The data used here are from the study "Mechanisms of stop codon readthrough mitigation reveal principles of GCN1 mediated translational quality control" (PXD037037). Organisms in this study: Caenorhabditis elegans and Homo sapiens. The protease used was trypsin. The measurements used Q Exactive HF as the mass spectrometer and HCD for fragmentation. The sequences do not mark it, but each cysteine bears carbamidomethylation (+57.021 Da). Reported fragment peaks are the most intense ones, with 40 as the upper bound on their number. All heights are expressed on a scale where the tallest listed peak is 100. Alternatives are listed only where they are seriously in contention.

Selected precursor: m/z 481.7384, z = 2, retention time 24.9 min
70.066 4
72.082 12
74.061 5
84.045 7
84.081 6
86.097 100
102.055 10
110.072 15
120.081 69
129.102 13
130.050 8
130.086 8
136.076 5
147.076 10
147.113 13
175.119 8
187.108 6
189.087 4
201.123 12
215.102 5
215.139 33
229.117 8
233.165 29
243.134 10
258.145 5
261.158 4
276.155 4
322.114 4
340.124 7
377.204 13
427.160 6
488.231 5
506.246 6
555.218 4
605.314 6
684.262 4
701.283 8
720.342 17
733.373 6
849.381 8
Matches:
#1 LEDVETEK (confidence 0.99)
Modified residues: none
Chemical formula: C40H67N9O18
Theoretical neutral mass: 961.4604 Da
Share of listed intensity explained: 61%
Bonds covered: 7 of 7
Protein match: Glutathione-independent glyoxalase DJR-1.1 (djr-1.1, P90994)
Position in protein: 59-66
Species: Caenorhabditis elegans
Neutral mass: 961.462 Da
Peaks accounted for:
72.082	V immonium
74.061	T immonium
84.045	E-H2O immonium
84.081	K-NH3 immonium
86.097	L/I immonium
102.055	E immonium
129.102	y1-H2O+
130.086	y1-NH3+
147.113	y1+
187.108	DV-CO internal
201.123	VE-CO internal
215.102	DV internal
215.139	a2+
229.117	VE internal
243.134	b2+
258.145	y2-H2O+
276.155	y2+
377.204	y3+
488.231	y4-H2O+
506.246	y4+
605.314	y5+
720.342	y6+
849.381	y7+